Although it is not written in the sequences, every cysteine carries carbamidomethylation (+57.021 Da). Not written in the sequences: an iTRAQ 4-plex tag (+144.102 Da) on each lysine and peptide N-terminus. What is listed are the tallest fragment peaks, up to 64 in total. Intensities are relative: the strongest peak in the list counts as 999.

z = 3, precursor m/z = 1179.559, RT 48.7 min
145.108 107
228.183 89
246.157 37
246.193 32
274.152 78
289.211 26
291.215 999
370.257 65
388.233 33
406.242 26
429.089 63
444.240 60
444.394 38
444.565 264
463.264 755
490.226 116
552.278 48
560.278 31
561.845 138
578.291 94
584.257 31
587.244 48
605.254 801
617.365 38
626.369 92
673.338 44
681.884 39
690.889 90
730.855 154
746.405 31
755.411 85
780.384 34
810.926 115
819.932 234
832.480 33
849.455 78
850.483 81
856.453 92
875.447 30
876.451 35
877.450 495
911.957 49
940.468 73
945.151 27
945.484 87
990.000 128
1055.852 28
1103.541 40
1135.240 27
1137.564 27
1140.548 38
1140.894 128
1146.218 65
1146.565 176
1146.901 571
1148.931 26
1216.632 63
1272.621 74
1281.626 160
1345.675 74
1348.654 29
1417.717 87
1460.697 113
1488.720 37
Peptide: ESEDKPEIEDVGS(ph)DEEEEKKDGDK [99%]
Modified residues: phosphorylation on S13; Molecular formula: C130[13C]15H235N33[15N]5O61P; Theoretical neutral mass: 3535.6547 Da; Explained intensity: 82%; Source protein: Heat shock protein HSP 90-alpha (HSP90AA1, P07900); Location: 251-274; Taxon: Homo sapiens; Observed mass: 3535.655 Da; Order not fixed by the main ion series: S2-E3, P6-E7, G12-D14
Peak assignments:
- 145.108: whole tag
- 246.157: a1
- 274.152: b1
- 291.215: y1
- 370.257: int KP
- 388.233: y2-H2O
- 406.242: y2
- 463.264: y3
- 490.226: b3
- 552.278: b7^2+
- 560.278: y4-H2O
- 561.845: y6^2+
- 578.291: y4
- 584.257: int PEIED
- 587.244: b4-H2O
- 605.254: b4
- 617.365: y7-H2O^2+
- 626.369: y7^2+
- 673.338: b9^2+
- 681.884: y8-H2O^2+
- 690.889: y8^2+
- 730.855: b10^2+
- 746.405: y9-H2O^2+
- 755.411: y9^2+
- 780.384: b11^2+
- 810.926: y10-H2O^2+
- 819.932: y10^2+
- 832.480: y5-H2O
- 849.455: a5
- 850.483: y5
- 877.450: b5
- 911.957: y12-H3PO4^2+
- 940.468: y13-H3PO4^2+
- 990.000: y14-H3PO4^2+
- 1103.541: b7
- 1146.901: prec-H3PO4^3+
- 1216.632: b8
- 1281.626: y19-H3PO4^2+
- 1345.675: b9
- 1417.717: y20-H3PO4^2+
- 1460.697: b10
- 1488.720: b21-H3PO4^2+

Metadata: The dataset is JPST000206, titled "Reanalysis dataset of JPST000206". The sample was obtained from Homo sapiens. Sample details: strain: HCT116; material: cells; extract: IMAC phosphopeptide enrichment; itraq mix: metastatic clone (116, 117) and non-metastatic parent clone (114, 115). The sample was digested using trypsin. Acquired on LTQ Orbitrap Velos.